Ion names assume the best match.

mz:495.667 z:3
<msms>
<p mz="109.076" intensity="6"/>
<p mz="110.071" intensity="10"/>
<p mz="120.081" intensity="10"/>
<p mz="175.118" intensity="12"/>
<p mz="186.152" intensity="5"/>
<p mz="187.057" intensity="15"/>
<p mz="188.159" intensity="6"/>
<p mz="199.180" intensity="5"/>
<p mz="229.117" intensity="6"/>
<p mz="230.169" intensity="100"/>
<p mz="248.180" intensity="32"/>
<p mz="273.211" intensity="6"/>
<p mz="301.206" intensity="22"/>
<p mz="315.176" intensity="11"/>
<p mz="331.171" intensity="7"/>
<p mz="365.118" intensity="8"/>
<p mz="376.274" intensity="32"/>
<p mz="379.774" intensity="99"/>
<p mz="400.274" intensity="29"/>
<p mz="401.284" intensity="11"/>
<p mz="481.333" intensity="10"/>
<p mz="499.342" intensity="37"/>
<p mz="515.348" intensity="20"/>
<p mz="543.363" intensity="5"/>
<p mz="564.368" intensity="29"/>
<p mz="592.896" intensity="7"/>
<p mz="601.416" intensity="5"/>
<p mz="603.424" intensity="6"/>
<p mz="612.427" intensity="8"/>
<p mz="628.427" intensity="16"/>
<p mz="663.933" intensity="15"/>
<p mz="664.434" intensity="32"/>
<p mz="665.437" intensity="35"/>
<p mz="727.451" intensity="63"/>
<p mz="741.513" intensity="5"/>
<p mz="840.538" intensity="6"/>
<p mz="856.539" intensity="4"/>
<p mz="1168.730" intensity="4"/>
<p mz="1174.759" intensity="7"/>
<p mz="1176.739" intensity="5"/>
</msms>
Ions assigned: 376.274 (y1 +K(tmt)), 379.774 (y4^2 +LLR), 543.363 (y7^2 +VLD), 592.896 (y8^2 +V), 301.206 (b1 +(tmt)-A), 400.274 (b2 +V), 499.342 (b3 +V), 612.427 (b4 +L), 727.451 (b5 +D), 840.538 (b6 +L), 515.348 (y2-NH3), 628.427 (y3-NH3), 741.513 (y4-NH3), 856.539 (y5-NH3), 481.333 (b3-H2O), 273.211 (a1), 229.117 (internal-LD), 230.169 (tag ion)
Best hit: (tmt)-AVVLDLLRK(tmt), almost certain
Matched intensity: 63% | Bonds covered: 7 of 8 | Neutral mass: 1483.979 Da | Stretches of unproven order: L7-R8

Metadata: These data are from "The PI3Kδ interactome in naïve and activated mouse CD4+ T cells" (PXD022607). Source species: Mus musculus. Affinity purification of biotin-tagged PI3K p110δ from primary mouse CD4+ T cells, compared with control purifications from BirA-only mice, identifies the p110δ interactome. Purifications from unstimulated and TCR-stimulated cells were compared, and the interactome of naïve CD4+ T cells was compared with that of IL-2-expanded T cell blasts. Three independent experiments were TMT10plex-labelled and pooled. The proteins were cleaved with trypsin. Data were collected with HCD fragmentation on Q Exactive Plus.